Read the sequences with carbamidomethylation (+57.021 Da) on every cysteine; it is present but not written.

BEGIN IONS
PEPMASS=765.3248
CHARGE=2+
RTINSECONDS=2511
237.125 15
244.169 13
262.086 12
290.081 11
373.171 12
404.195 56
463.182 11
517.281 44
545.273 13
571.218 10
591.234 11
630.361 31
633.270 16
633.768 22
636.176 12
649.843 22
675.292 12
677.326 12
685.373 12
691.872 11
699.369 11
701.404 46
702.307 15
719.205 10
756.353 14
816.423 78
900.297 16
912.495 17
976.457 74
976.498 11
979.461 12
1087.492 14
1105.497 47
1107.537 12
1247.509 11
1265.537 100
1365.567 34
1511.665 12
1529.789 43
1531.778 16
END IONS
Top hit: YTCECDALLCPK
Match confidence: 99%
Mods: only the fixed ones
Elemental formula: C63H100N16O22S3
Monoisotopic mass: 1528.6360 Da
Mass error: -0.6 ppm
Explained intensity: 65%
Backbone bonds with an ion: 9 of 11
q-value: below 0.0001
Precursor neutral mass: 1528.635 Da
Identified fragments:
1265.54,y10
816.42,y7
976.46,y8
404.20,y3
1105.50,y9
701.40,y6
517.28,y4
630.36,y5
633.77,y10²⁺ iso1
633.27,y10²⁺
900.30,b7
237.13,a2
1087.49,y9-H2O
244.17,y2
262.09,TC internal
675.29,y11-NH3²⁺
290.08,CE internal
1247.51,y10-H2O

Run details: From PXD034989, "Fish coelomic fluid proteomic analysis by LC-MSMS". Digestion protease: trypsin. MS/MS acquired on timsTOF Pro.